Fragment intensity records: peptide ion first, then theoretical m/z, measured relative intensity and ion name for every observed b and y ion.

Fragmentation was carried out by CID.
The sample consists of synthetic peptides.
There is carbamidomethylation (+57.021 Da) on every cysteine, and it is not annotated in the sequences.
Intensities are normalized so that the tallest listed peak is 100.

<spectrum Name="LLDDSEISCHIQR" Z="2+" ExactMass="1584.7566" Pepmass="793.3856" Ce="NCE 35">
<mzs>227.175 303.178 342.202 400.695 416.262 457.229 457.237 521.759 544.261 553.320 565.275 585.758 622.788 642.300 673.304 680.302 706.330 713.351 736.844 786.388 800.383 873.420 913.467 1033.451 1042.510 1129.542 1170.510 1244.569 1283.594 1359.596 1411.652 1472.680</mzs>
<intensities>1 14 5 2 16 13 13 1 3 34 20 1 34 1 19 66 1 42 22 1 100 3 69 3 26 28 15 9 20 23 16 1</intensities>
<assignment>"b2" "y2" "b3" "y6++" "y3" "b4" "y7++" "y8++" "b5" "y4" "y9++" "b10++" "y10++" "b11++" "b6" "y11++" "b12++" "y5" "y12++" "b7" "y6" "b8" "y7" "b9" "y8" "y9" "b10" "y10" "b11" "y11" "b12" "y12"</assignment>
</spectrum>

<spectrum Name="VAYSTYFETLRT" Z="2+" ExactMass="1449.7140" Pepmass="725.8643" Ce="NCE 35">
<mzs>276.167 334.176 383.708 389.251 421.208 465.240 490.298 522.256 559.280 619.341 640.812 666.335 676.330 685.319 766.409 832.388 929.473 961.430 1030.520 1062.478 1117.552 1175.562 1280.616 1331.663 1351.653</mzs>
<intensities>4 3 1 2 2 1 7 2 1 6 9 100 1 5 15 2 11 3 6 2 7 4 4 1 1</intensities>
<assignment>"y2" "b3" "y6++" "y3" "b4" "y7++" "y4" "b5" "y9++" "y5" "y10++" "b11++" "y11++" "b6" "y6" "b7" "y7" "b8" "y8" "b9" "y9" "b10" "y10" "b11" "y11"</assignment>
</spectrum>

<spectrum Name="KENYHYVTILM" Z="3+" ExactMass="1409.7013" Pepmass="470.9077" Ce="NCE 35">
<mzs>150.058 258.145 263.142 268.129 372.188 376.226 418.190 477.274 518.248 520.268 535.251 574.790 577.289 631.332 641.810 672.310 739.406 835.373 934.442 1035.489 1148.573</mzs>
<intensities>6 1 2 1 1 1 1 1 1 1 1 11 1 100 1 1 1 1 1 1 1</intensities>
<assignment>"y1" "b2" "y2" "b4++" "b3" "y3" "b6++" "y4" "b8++" "y8++" "b4" "b9++" "y9++" "b10++" "y10++" "b5" "y6" "b6" "b7" "b8" "b9"</assignment>
</spectrum>

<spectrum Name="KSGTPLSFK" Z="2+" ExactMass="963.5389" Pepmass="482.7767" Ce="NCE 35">
<mzs>147.113 187.605 216.134 236.132 273.156 294.181 296.179 336.190 374.203 375.213 381.213 409.724 471.256 494.297 584.340 591.350 671.372 692.398 749.419 818.441 836.451</mzs>
<intensities>2 1 2 1 1 5 1 1 2 1 6 1 1 1 3 18 4 3 25 21 100</intensities>
<assignment>"y1" "b4++" "b2" "b5++" "b3" "y2" "y5++" "b7++" "b4" "y7++" "y3" "b8++" "b5" "y4" "b6" "y5" "b7" "y6" "y7" "b8" "y8"</assignment>
</spectrum>

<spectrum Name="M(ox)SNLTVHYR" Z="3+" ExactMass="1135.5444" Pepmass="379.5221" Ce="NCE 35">
<mzs>175.119 235.075 238.124 287.658 338.182 349.118 394.724 400.192 451.746 462.202 475.241 481.724 495.262 563.249 574.310 662.318 675.357 788.441</mzs>
<intensities>5 9 30 43 92 6 32 5 69 100 23 3 92 2 8 1 8 1</intensities>
<assignment>"y1" "b2" "y3++" "y4++" "y2" "b3" "y6++" "b7++" "y7++" "b4" "y3" "b8++" "y8++" "b5" "y4" "b6" "y5" "y6"</assignment>
</spectrum>

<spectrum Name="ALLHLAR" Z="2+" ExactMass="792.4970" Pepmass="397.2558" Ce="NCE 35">
<mzs>175.119 185.128 218.139 246.156 248.653 274.681 298.213 305.195 310.200 359.240 361.737 435.271 496.299 548.355 609.383 619.393 722.467</mzs>
<intensities>4 22 1 11 36 1 6 100 1 32 15 10 61 9 49 4 1</intensities>
<assignment>"y1" "b2" "b4++" "y2" "y4++" "b5++" "b3" "y5++" "b6++" "y3" "y6++" "b4" "y4" "b5" "y5" "b6" "y6"</assignment>
</spectrum>

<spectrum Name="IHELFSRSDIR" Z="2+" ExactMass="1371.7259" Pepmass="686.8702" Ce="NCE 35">
<mzs>251.150 288.203 320.676 364.192 367.201 380.193 403.230 440.735 442.243 485.759 490.262 493.277 497.277 543.272 561.799 599.814 630.328 640.345 646.363 727.377 733.395 880.464 883.478 970.510 993.548 1085.537 1122.590 1198.621 1259.649</mzs>
<intensities>1 54 1 1 1 2 1 1 1 1 1 1 2 1 1 3 2 1 4 1 1 1 1 1 1 100 1 2 1</intensities>
<assignment>"b2" "y2" "b5++" "b6++" "y6++" "b3" "y3" "y7++" "b7++" "b8++" "y4" "b4" "y8++" "b9++" "y9++" "b10++" "y10++" "b5" "y5" "b6" "y6" "y7" "b7" "b8" "y8" "b9" "y9" "b10" "y10"</assignment>
</spectrum>

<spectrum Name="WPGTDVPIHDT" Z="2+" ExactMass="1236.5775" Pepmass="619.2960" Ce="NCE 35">
<mzs>235.092 284.139 341.161 341.182 372.151 442.208 449.219 485.235 502.253 526.256 557.235 559.767 582.288 656.304 681.357 753.357 796.384 866.441 897.431 954.453 1003.500 1051.505 1118.526</mzs>
<intensities>2 5 2 2 19 2 1 2 47 33 16 78 100 18 33 1 9 31 10 22 6 15 1</intensities>
<assignment>"y2" "b2" "b3" "y6++" "y3" "b4" "y8++" "y4" "b9++" "y10++" "b5" "b10++" "y5" "b6" "y6" "b7" "y7" "b8" "y8" "y9" "b9" "y10" "b10"</assignment>
</spectrum>

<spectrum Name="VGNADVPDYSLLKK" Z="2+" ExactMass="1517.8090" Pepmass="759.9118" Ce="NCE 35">
<mzs>271.140 275.208 342.177 388.292 457.204 482.279 501.376 531.813 556.273 588.408 589.327 624.845 653.325 681.867 710.378 751.471 768.352 866.498 931.416 963.551 1018.448 1062.619 1131.532 1177.646 1244.616 1248.683 1362.726 1372.711 1419.748</mzs>
<intensities>2 2 2 1 9 2 3 2 13 4 3 4 2 10 10 45 2 3 1 100 1 21 1 17 4 3 1 3 1</intensities>
<assignment>"b3" "y2" "b4" "y3" "b5" "y8++" "y4" "y9++" "b6" "y5" "y10++" "y11++" "b7" "y12++" "y13++" "y6" "b8" "y7" "b9" "y8" "b10" "y9" "b11" "y10" "b12" "y11" "y12" "b13" "y13"</assignment>
</spectrum>

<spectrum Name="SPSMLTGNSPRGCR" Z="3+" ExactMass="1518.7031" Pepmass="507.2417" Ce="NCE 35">
<mzs>168.078 175.119 185.092 272.124 323.166 335.150 392.171 403.165 423.704 452.214 502.738 516.249 548.272 559.280 593.288 617.296 624.800 645.325 668.316 673.303 674.318 716.843 732.357 788.361 846.400 875.393 1004.469 1185.568</mzs>
<intensities>1 1 9 5 2 1 2 6 3 26 18 4 1 100 1 5 42 2 81 3 2 3 1 1 1 1 1 1</intensities>
<assignment>"y2++" "y1" "b2" "b3" "y5++" "y2" "y3" "b4" "y7++" "y8++" "y9++" "b5" "y4" "y10++" "b12++" "b6" "y11++" "y5" "y12++" "b13++" "b7" "y13++" "y6" "b8" "y7" "b9" "y9" "b12"</assignment>
</spectrum>

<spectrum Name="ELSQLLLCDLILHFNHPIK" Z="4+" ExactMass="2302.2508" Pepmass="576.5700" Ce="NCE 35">
<mzs>165.441 179.128 243.134 247.658 260.197 298.164 330.166 335.859 357.250 373.554 378.214 411.249 446.743 449.591 458.225 494.309 503.285 559.827 571.309 608.352 616.369 649.677 673.883 682.028 684.393 725.410 753.898 755.420 774.926 797.477 810.440 866.982 892.479 923.524 957.507 1005.563 1072.534 1118.647 1185.618 1298.702</mzs>
<intensities>1 1 1 1 1 1 1 1 1 3 1 3 2 3 1 1 46 8 1 1 100 2 20 15 4 1 62 16 1 1 32 4 1 3 1 1 1 1 1 1</intensities>
<assignment>"y4+++" "y3++" "b2" "y4++" "y2" "y7+++" "b3" "y8+++" "y3" "y9+++" "y6++" "y10+++" "y7++" "y11+++" "b4" "y4" "y8++" "y9++" "b5" "y5" "y10++" "b16+++" "y11++" "b17+++" "b6" "y18+++" "y12++" "y6" "b13++" "b7" "y13++" "y14++" "y7" "y15++" "b8" "y8" "b9" "y9" "b10" "b11"</assignment>
</spectrum>

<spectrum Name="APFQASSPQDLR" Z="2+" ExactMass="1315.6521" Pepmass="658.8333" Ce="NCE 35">
<mzs>288.203 316.166 358.190 401.706 403.230 437.225 444.224 515.261 531.289 574.788 602.293 623.315 628.341 689.325 715.373 786.378 802.405 873.442 914.437 1001.501 1029.464 1142.548 1148.569 1245.622</mzs>
<intensities>60 6 1 1 5 1 26 23 4 12 7 20 59 8 44 1 100 95 2 28 53 4 18 1</intensities>
<assignment>"y2" "b3" "y6++" "y7++" "y3" "y8++" "b4" "b5" "y4" "y10++" "b6" "y11++" "y5" "b7" "y6" "b8" "y7" "y8" "b9" "y9" "b10" "b11" "y10" "y11"</assignment>
</spectrum>

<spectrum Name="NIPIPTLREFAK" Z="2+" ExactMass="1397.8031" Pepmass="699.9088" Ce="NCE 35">
<mzs>218.150 228.134 325.187 365.218 432.751 438.271 453.282 481.277 494.261 535.324 537.819 586.345 591.338 636.372 642.887 650.362 749.456 763.446 864.494 905.557 961.547 1034.599 1074.631 1171.683 1181.668 1252.705 1284.767</mzs>
<intensities>1 2 2 1 1 1 1 15 1 1 1 100 1 1 3 2 2 1 2 1 19 1 1 25 1 3 1</intensities>
<assignment>"y2" "b2" "b3" "y3" "y7++" "b4" "b8++" "y8++" "y4" "b5" "y9++" "y10++" "b10++" "b6" "y11++" "y5" "b7" "y6" "y7" "b8" "y8" "b9" "y9" "y10" "b10" "b11" "y11"</assignment>
</spectrum>